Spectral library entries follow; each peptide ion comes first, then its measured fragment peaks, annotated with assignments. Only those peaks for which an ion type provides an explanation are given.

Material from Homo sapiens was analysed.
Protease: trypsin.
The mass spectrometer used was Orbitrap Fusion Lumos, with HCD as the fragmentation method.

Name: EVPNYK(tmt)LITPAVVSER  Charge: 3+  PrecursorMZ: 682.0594
136.075 9 imm Y
141.102 5 int PA-CO
169.097 8 int PA
175.119 18 y1
201.123 46 a2
211.108 4 b2-H2O
212.103 32 int PN
229.115 4 b2
230.170 32 intact tag
268.166 10 int PAV
326.171 3 b3
374.169 5 y3-NH3
375.167 11 int PNY
379.214 11 y7 2+
391.196 5 y3
471.351 7 int K(tmt)L
471.766 3 b6-H2O 2+
490.264 8 y4
521.327 11 int YK(tmt)
584.435 5 int K(tmt)LI
589.332 9 y5
634.413 7 int YK(tmt)L
635.374 13 b9-H2O 2+
660.369 16 y6
685.486 3 int K(tmt)LIT
721.452 16 y11 2+
732.425 18 int PNYK(tmt)
748.458 10 int NYK(tmt)L
757.422 99 y7
802.986 18 y12 2+
840.460 4 y8-H2O
845.508 12 int PNYK(tmt)L
858.469 100 y8
860.006 17 y13 2+
900.017 4 y14-NH3 2+
908.532 66 y14 2+
942.529 7 b6-H2O
958.592 8 int PNYK(tmt)LI
971.552 34 y9
1084.638 17 y10
Conf.: 0.99